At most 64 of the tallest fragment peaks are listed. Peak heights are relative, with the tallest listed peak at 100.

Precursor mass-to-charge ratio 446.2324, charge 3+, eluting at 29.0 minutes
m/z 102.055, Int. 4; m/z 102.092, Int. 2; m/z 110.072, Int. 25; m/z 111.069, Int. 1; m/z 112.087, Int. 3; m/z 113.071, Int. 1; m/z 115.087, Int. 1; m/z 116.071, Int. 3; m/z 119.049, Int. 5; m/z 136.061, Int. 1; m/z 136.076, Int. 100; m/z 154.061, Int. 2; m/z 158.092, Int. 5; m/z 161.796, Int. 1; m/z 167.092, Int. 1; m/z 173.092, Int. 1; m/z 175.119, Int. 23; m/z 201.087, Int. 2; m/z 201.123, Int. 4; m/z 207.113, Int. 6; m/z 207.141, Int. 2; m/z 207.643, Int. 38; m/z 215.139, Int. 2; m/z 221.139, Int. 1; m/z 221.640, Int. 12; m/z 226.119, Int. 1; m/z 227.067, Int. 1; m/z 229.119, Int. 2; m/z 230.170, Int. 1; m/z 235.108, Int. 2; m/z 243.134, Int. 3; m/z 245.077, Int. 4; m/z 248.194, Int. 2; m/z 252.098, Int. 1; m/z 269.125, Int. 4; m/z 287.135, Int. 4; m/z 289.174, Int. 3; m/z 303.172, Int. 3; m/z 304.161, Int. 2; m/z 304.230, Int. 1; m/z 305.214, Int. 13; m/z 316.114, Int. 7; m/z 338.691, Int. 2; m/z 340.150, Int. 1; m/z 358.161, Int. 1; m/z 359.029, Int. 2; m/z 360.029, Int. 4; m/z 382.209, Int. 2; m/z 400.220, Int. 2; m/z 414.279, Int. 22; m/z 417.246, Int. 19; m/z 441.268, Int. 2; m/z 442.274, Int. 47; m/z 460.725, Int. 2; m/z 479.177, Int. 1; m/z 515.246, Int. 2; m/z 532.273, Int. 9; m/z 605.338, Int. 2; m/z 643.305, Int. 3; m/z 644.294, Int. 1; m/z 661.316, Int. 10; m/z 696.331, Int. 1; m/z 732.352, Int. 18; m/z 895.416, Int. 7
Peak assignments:
- 175.119: y1
- 304.161: y2
- 417.246: y3
- 532.273: y4
- 661.316: y5
- 732.352: y6
- 895.416: y7
- 442.274: b1
- 221.640: b1^2
- 605.338: b2
- 303.172: b2^2
- 338.691: b3^2
- 460.725: b5^2
- 158.092: y1-NH3
- 287.135: y2-NH3
- 400.220: y3-NH3
- 515.246: y4-NH3
- 643.305: y5-H2O
- 644.294: y5-NH3
- 414.279: a1
- 173.092: internal AE-CO
- 201.087: internal AE
- 201.123: internal DL-CO
- 207.113: internal YA-CO
- 215.139: internal LE-CO
- 227.067: internal ED-H2O
- 229.119: internal DL
- 235.108: internal YA
- 243.134: internal LE
- 245.077: internal ED
- 316.114: internal AED
- 340.150: internal EDL-H2O
- 358.161: internal EDL
- 479.177: internal YAED
- 102.055: imm E
- 110.072: imm H
- 112.087: imm R-NH3
- 136.076: imm Y
- 305.214: intact tag
Peptide candidates:
1) (tmtpro)-HYAEDLER (high)
Molecular formula: C52[13C]7H90N14[15N]2O19
Monoisotopic mass: 1335.6744 Da
Precursor error: +0.7 ppm
Intensity explained: 81%
Backbone bonds with an ion: 7 of 7
Source protein: Hypoxanthine-guanine phosphoribosyltransferase (HPRT1, P00492)
Position in protein: 27-34
Observed mass: 1335.675 Da

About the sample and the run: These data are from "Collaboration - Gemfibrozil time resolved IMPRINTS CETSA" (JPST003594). The sample analysed here came from Homo sapiens. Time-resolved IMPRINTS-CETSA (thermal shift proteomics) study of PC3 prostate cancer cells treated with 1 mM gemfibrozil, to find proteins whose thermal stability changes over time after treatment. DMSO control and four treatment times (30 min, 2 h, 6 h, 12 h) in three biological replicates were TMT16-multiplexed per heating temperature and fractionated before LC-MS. Sample details: strain: PC3; fraction: 18. enzyme=trypsin. Spectra were recorded on Q Exactive using HCD fragmentation.